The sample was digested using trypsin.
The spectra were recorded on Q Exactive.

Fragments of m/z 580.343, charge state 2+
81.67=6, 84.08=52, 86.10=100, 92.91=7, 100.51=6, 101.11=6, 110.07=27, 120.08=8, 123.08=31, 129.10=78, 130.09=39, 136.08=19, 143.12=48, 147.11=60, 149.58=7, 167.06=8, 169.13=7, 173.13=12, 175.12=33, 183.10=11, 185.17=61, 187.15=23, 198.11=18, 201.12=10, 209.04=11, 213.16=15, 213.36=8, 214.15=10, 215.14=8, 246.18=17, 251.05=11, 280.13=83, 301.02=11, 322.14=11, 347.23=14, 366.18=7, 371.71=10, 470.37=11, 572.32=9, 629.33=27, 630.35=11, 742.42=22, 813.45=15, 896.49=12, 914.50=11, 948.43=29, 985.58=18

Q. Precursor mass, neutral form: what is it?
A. It is 1158.671 Da, since (m/z − 1.00728) × 2 gives that value.

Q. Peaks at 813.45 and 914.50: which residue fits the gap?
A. The spacing comes out at 101.05. That corresponds to threonine (T), residue mass 101.05.

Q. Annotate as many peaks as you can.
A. imm K-NH3 at 84.08, imm L/I at 86.10, imm K at 101.11, y1-H2O at 129.10, y1-NH3 at 130.09, y1 at 147.11, y2 at 246.18, y3 at 347.23, b8^2 at 371.71, b6 at 572.32, b7 at 629.33, b8 at 742.42, b9 at 813.45, b10-H2O at 896.49, b10 at 914.50, y11-H2O at 985.58

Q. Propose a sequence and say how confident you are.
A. RSGTGLGLATVK, 0.99

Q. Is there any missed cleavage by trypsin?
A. The number of missed sites is 1: after R1.